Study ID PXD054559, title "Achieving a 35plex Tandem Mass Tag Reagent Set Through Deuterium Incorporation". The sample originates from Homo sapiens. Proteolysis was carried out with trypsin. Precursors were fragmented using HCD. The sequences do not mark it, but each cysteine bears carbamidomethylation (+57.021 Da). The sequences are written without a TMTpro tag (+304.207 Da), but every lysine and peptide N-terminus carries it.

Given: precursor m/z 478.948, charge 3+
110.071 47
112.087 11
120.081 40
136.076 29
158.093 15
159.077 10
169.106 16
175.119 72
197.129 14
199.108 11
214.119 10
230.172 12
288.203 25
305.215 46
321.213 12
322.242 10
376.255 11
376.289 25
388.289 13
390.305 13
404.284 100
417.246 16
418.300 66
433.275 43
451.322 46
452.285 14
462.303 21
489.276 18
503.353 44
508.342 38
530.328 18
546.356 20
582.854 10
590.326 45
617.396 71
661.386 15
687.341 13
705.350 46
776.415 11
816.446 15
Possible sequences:
1) VVNIDTNSLR (0.99)
Chemical formula: C55[13C]7H108N16[15N]2O20
Calculated mass: 1433.8163 Da
Explained intensity: 49%
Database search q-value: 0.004
Protein's organism: Homo sapiens
Neutral mass: 1433.822 Da
Ion assignments: 112.087 (imm. R-17), 158.093 (y1-17), 175.119 (y1), 214.119 (int VN), 288.203 (y2), 305.215 (intact tag), 376.289 (a1), 404.284 (b1), 489.276 (y4), 503.353 (b2), 590.326 (y5), 617.396 (b3), 687.341 (y6-18), 705.350 (y6)